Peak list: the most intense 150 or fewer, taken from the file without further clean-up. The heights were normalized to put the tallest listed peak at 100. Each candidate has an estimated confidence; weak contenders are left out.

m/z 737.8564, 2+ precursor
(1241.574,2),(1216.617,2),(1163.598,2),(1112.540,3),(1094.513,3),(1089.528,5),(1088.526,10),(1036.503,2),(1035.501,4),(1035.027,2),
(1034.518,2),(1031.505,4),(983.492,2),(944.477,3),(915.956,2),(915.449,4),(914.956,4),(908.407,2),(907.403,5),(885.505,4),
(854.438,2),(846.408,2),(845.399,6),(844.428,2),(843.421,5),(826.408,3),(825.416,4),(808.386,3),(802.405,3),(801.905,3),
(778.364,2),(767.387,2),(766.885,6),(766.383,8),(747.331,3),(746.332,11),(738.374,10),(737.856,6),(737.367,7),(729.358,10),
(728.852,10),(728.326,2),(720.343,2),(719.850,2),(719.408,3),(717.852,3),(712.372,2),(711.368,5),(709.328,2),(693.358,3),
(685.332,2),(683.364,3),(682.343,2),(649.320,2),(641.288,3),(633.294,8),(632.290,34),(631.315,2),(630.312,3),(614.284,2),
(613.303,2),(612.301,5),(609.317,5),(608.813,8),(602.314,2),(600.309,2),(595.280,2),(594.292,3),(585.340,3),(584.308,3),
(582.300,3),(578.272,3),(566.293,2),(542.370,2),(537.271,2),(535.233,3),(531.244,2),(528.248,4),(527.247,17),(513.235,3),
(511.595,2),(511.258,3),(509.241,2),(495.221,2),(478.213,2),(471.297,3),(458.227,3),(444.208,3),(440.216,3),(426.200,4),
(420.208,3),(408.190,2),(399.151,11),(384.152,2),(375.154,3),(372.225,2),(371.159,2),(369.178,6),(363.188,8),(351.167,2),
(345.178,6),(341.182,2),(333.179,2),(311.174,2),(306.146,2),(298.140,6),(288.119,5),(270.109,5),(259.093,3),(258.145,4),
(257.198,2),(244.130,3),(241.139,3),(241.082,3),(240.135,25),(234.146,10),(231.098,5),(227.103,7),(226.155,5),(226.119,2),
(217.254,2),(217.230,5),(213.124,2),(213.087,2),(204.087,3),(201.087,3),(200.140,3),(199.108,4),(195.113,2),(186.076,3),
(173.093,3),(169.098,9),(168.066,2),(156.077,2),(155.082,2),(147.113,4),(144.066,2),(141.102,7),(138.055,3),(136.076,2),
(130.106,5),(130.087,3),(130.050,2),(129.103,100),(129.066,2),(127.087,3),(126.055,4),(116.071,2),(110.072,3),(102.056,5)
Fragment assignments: 102.056: a1 | 226.119: internal GSV-H2O | 231.098: a2 | 234.146: y2 | 241.082: b2-H2O | 244.130: internal GSV | 259.093: b2 | 270.109: internal PGD | 311.174: internal VNP | 345.178: y3-H2O | 363.188: y3 | 369.178: b3-H2O | 372.225: internal KGSV | 384.152: internal NPGD | 399.151: internal PGDE | 426.200: b4-H2O | 444.208: b4 | 478.213: y4 | 513.235: b5-H2O | 527.247: internal PGDEK | 528.248: internal PGDEK iso1 | 531.244: b5 | 535.233: y5 | 602.314: a6 | 608.813: y12^2 | 609.317: y12^2 iso1 | 612.301: b6-H2O | 613.303: b6-H2O iso1 | 614.284: y6-H2O | 630.312: b6 | 631.315: b6 iso1 | 632.290: y6 | 633.294: y6 iso1 | 685.332: b13^2 | 711.368: b7-H2O | 712.372: b7-H2O iso1 | 728.326: y7-H2O | 728.852: precursor-H2O^2 | 729.358: precursor-H2O^2 iso1 | 737.856: precursor^2 | 746.332: y7 | 747.331: y7 iso1 | 825.416: b8-H2O | 843.421: b8 | 844.428: b8 iso1 | 845.399: y8 | 846.408: y8 iso1 | 944.477: y9 | 1031.505: y10 | 1088.526: y11 | 1089.528: y11 iso1 | 1094.513: b11-H2O | 1112.540: b11 | 1216.617: y12 | 1241.574: b12
Proposed sequence: EEKGSVVNPGDEKS
Confidence: 0.99
PTMs: none | Calculated mass: 1473.6947 Da | Mass error: +2.4 ppm | Bonds covered: 12 of 13 | Organism: Hermetia illucens | Neutral mass: 1473.698 Da | Stretches of unproven order: none

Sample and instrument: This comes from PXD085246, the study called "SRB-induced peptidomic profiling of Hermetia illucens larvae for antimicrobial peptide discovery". The biological material was derived from Hermetia illucens. The peptides were not produced by a protease digestion step. Note that the data were acquired on Q Exactive HF-X with HCD fragmentation.